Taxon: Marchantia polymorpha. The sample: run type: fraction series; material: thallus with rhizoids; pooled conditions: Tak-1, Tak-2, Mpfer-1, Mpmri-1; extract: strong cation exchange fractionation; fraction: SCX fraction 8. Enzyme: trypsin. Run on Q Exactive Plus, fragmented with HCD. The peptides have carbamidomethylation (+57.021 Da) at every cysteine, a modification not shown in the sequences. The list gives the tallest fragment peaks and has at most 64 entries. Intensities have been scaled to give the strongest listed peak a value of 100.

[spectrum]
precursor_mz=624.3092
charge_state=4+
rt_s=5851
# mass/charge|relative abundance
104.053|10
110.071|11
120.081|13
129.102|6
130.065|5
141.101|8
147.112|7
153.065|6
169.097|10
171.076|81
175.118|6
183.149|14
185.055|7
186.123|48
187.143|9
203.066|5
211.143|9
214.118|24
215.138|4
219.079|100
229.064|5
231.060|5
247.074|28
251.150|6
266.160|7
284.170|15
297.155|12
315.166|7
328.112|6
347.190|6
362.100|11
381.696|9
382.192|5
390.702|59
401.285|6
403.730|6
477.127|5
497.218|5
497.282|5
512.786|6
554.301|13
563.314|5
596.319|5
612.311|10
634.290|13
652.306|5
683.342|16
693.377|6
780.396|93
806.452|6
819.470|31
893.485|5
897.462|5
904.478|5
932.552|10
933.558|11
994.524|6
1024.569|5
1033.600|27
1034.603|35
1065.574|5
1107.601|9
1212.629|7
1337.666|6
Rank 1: DMDDPLTMLHLFATLPADNVHK
Estimated confidence: 0.99
Mass error: +1.8 ppm; Intensity explained: 58%; Cleavages seen: 14 of 21; Measured neutral mass: 2493.208 Da; Order not fixed by the main ion series: D1-M2, P5-L6, T7-L11, N19-V20
Interpreted peaks: 147.112 [y1] | 284.170 [y2] | 497.282 [y4] | 612.311 [y5] | 683.342 [y6] | 780.396 [y7] | 390.702 [y7++] | 893.485 [y8] | 994.524 [y9] | 1065.574 [y10] | 1212.629 [y11] | 904.478 [y16++] | 247.074 [b2] | 362.100 [b3] | 477.127 [b4] | 129.102 [y1-H2O] | 266.160 [y2-H2O] | 381.696 [y7-H2O++] | 382.192 [y7-NH3++] | 229.064 [b2-H2O] | 219.079 [a2] | 141.101 [internal-PA-CO] | 169.097 [internal-PA] | 183.149 [internal-PL-CO] | 187.143 [internal-LT-CO] | 203.066 [internal-DD-CO] | 211.143 [internal-PL] | 215.138 [internal-LT] | 231.060 [internal-DD] | 251.150 [internal-LH] | 328.112 [internal-DDP] | 634.290 [internal-PADNVH] | 693.377 [internal-PLTMLH] | 104.053 [immonium M] | 110.071 [immonium H] | 120.081 [immonium F]
Probable co-eluting peptide: NVTLGFVDLLR [z=2] - 175.118 [y1] | 214.118 [b2] | 315.166 [b3] | 401.285 [y3] | 819.470 [y7] | 932.552 [y8] | 1033.600 [y9]